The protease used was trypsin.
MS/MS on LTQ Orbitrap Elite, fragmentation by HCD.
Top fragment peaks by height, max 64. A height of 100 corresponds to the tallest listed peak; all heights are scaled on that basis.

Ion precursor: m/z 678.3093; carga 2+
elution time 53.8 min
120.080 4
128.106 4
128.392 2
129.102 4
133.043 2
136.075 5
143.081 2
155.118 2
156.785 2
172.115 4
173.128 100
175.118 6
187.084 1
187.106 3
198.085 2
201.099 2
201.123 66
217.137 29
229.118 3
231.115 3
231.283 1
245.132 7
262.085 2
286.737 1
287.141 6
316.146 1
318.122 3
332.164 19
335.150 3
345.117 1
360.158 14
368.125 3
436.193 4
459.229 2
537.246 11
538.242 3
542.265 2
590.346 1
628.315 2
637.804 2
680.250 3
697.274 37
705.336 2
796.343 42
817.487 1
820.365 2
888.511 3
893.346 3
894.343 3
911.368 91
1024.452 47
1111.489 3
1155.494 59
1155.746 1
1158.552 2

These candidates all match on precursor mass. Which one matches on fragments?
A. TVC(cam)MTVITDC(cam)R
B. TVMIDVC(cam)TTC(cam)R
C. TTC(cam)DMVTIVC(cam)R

Selected: B, TVMIDVC(cam)TTC(cam)R.

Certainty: confident, 99%
Peaks accounted for: 173.128 = a2, 911.368 = y7, 201.123 = b2, 1155.494 = y9, 1024.452 = y8, 796.343 = y6, 697.274 = y5, 217.137 = internal MI-CO, 332.164 = b3, 360.158 = internal MID, 537.246 = y4, 245.132 = internal MI, 175.118 = y1, 436.193 = y3, 231.115 = internal VM, 680.250 = y5-NH3, 318.122 = y2-NH3, 229.118 = internal ID, 894.343 = y7-NH3, 335.150 = y2, 542.265 = b5-H2O, 459.229 = internal VMID, 262.085 = internal C(cam)T, 133.043 = C(cam) immonium